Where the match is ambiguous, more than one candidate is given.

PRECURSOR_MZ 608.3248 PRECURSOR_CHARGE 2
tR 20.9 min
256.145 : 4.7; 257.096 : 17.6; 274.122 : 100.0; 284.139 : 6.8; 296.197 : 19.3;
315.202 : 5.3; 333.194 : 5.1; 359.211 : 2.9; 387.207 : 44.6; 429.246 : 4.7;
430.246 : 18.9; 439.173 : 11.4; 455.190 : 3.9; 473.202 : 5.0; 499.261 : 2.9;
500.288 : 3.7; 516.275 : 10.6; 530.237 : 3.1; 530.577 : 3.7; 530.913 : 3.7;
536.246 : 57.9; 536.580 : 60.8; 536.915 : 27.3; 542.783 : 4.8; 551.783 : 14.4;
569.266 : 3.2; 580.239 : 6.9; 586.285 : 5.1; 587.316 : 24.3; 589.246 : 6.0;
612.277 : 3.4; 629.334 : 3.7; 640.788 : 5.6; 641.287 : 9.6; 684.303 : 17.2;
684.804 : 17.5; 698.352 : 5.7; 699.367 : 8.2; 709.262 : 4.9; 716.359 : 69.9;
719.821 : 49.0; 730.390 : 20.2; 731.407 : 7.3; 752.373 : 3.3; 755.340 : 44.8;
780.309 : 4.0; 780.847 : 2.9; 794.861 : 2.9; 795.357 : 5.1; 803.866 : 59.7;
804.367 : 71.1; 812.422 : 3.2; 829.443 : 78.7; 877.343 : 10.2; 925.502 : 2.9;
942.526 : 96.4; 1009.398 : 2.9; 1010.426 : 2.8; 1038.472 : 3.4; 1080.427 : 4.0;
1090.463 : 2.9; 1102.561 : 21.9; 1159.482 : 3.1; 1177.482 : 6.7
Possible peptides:
- IC[Carbamidomethyl]LIEASNAPK - very strong, 99%
Modifications: carbamidomethylation on C2 | Formula: C52H90N14O17S | Calculated monoisotopic mass: 1214.6329 Da | Mass error: +1.8 ppm | Matched intensity: 44% | Cleavages seen: 8 of 10 | Protein: NADH dehydrogenase I, G subunit (MXAN_2728, Q1D8S8) | Position in protein: 36-46 | Residues whose order the peaks leave open: A9-K11
Fragment assignments:
* 274.122 = b2
* 315.202 = y3
* 359.211 = a3
* 387.207 = b3
* 429.246 = y4
* 500.288 = b4
* 516.275 = y5
* 542.783 = y10-18^2+
* 551.783 = y10^2+
* 587.316 = y6
* 629.334 = b5
* 698.352 = y7-18
* 716.359 = y7
* 812.422 = y8-17
* 829.443 = y8
* 925.502 = y9-17
* 942.526 = y9
* 1102.561 = y10

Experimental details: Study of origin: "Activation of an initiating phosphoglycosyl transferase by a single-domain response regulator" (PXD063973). Sample species: Myxococcus xanthus DK 1622. Sample details: strain: DK1622 background; material: cells. Peptides were generated by digestion with trypsin. The fragmentation method was HCD, and the measurements were made on Orbitrap Exploris 480.